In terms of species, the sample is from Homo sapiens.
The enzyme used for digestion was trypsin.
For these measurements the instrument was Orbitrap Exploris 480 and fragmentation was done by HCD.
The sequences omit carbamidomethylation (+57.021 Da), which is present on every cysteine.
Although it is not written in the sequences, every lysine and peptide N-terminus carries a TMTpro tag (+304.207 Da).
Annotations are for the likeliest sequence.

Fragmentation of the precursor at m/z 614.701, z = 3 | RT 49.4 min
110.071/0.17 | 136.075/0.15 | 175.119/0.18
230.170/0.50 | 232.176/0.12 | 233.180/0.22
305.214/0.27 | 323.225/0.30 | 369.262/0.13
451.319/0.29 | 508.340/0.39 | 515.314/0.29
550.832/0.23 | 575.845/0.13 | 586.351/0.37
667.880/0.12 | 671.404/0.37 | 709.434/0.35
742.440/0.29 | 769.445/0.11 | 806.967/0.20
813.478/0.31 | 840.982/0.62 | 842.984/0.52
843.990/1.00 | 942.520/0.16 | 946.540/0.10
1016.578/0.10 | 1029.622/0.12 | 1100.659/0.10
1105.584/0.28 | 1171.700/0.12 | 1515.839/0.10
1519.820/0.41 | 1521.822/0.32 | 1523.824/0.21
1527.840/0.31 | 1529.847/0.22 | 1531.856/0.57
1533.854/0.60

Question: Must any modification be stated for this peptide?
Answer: No, none.

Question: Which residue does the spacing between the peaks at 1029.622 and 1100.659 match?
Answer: The gap amounts to 71.037; the matching residue is alanine (A) at residue mass 71.037.

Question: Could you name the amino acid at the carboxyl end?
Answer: Lysine, written K.

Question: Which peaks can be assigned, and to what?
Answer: 451.319 -> y1 | 508.340 -> y2 | 671.404 -> y3 | 742.440 -> y4 | 813.478 -> y5 | 942.520 -> y6 | 1105.584 -> y7 | 369.262 -> b1 2+ | 1029.622 -> b3 | 515.314 -> b3 2+ | 1100.659 -> b4 | 550.832 -> b4 2+ | 1171.700 -> b5 | 586.351 -> b5 2+ | 667.880 -> b6 2+ | 136.075 -> imm(Y) | 305.214 -> whole tag

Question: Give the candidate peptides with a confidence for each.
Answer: KYEAAYGK
Certainty: very strong, 99%
Could also be: none

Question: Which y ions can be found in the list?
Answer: y1, y2, y3, y4, y5, y6 and y7.

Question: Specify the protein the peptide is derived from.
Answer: Trifunctional enzyme subunit alpha, mitochondrial (HADHA, P40939), residues 735 to 742.

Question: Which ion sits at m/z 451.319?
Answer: The m/z 451.319 peak is y1, meaning the last residue (K), charge 1+.